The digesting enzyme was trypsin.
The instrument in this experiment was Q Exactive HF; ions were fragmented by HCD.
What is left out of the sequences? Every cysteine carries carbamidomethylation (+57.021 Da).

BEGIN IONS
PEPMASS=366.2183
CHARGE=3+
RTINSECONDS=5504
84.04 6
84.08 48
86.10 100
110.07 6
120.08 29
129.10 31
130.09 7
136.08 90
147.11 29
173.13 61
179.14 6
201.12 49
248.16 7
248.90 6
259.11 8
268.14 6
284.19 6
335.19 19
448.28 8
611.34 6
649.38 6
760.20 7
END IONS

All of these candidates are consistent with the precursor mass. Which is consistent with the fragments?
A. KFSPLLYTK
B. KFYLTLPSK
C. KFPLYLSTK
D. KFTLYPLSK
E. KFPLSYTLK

C.

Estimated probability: 99%
Ion assignments:
| m/z | ion |
|---|---|
| 84.08 | K-NH3 immonium |
| 86.10 | L/I immonium |
| 120.08 | F immonium |
| 129.10 | y1-H2O |
| 130.09 | y1-NH3 |
| 136.08 | Y immonium |
| 147.11 | y1 |
| 173.13 | int LS-CO |
| 201.12 | int LS |
| 248.16 | y2 |
| 335.19 | y3 |
| 448.28 | y4 |
| 611.34 | y5 |
| 649.38 | b5 |